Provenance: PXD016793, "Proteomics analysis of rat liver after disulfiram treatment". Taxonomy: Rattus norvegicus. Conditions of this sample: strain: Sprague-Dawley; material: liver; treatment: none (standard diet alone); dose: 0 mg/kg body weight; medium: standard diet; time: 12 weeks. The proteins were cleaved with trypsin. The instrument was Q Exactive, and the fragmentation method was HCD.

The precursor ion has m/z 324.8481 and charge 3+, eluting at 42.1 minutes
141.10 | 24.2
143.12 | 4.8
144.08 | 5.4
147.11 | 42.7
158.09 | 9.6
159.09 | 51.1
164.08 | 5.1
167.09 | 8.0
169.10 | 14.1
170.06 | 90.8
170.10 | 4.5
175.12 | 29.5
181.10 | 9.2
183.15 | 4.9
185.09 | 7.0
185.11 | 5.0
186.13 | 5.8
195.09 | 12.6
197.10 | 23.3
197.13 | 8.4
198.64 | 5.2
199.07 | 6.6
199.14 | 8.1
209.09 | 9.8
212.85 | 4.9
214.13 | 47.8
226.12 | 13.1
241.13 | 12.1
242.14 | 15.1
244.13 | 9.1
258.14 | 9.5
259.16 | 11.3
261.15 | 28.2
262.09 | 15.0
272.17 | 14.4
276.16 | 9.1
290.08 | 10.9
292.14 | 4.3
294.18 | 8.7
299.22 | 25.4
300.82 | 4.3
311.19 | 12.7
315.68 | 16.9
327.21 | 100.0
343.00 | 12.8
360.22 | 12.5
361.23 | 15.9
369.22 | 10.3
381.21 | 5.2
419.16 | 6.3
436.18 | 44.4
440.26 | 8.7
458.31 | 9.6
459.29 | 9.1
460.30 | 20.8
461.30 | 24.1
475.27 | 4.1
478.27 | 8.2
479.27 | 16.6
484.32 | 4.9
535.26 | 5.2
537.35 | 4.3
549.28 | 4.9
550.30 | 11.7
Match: GRLPIC[Carbamidomethyl]EK
ID confidence: almost certain, 99%
Alternative assignments: n/a
Modified residues: carbamidomethylation on C6
Chemical formula: C41H73N13O12S
Mass error: +0.2 ppm
Intensity explained: 31%
Backbone bonds with an ion: 5 of 7
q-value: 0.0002
Protein match: Cytochrome P450 2C13, male-specific (Cyp2c13, P20814)
Taxon: Rattus norvegicus
Neutral mass: 971.522 Da
Explained peaks:
ion	m/z
b3	327.21
b2	214.13
y3	436.18
y1	147.11
a3	299.22
b2-NH3	197.10
y2-H2O	258.14
y2	276.16
y3-NH3	419.16
b5	537.35